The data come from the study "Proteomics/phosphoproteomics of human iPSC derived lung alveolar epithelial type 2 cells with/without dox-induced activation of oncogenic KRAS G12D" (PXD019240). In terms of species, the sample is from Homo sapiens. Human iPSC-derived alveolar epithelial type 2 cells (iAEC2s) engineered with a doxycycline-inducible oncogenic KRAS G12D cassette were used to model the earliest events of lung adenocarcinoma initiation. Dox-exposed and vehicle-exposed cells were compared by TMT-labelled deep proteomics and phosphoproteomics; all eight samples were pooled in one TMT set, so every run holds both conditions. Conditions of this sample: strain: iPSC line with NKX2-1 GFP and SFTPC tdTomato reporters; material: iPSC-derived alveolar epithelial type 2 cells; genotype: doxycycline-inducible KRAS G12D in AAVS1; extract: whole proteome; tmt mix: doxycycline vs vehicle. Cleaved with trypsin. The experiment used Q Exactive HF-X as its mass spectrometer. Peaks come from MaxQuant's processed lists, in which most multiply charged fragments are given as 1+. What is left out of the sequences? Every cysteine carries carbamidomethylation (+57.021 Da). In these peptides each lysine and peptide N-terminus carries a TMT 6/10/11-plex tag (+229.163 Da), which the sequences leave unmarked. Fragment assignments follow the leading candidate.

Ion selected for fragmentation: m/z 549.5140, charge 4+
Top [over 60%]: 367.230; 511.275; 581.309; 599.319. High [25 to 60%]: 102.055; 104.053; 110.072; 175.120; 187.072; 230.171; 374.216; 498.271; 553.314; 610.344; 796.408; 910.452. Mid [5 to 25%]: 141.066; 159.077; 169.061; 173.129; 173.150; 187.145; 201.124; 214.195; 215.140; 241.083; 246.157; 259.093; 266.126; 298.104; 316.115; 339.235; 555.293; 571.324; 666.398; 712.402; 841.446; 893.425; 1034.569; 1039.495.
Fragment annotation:
175.120 y1
246.157 y2
374.216 y3
511.275 y4
610.344 y5
796.408 y7
910.452 y8
1039.495 y9
367.230 b1
498.271 b2
599.319 b3
712.402 b4
841.446 b5
893.425 y8-17
581.309 b3-18
339.235 a1
571.324 a3
159.077 internal EG-28
169.061 internal EG-18
187.072 internal EG
187.145 internal TL-28
215.140 internal TL
241.083 internal EE-18
259.093 internal EE
266.126 internal HQ
298.104 internal EGE-18
316.115 internal EGE
102.055 Imm-E
104.053 Imm-M
110.072 Imm-H
230.171 cleaved tag
Assignment: HMTLEGEEENGEVHQAR
Confidence in the match: near certain
Close rivals: none in contention
Modified residues: only the fixed ones
Molecular formula: C87[13C]4H144N27[15N]O33S
Calculated mass: 2194.0276 Da
Mass error: -0.3 ppm
Intensity explained: 88%
Bonds covered: 13 of 16
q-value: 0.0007
Source protein: Eukaryotic translation initiation factor 2D (EIF2D, P41214)
Measured neutral mass: 2194.027 Da
Order not fixed by the main ion series: G6-E8, G11-E12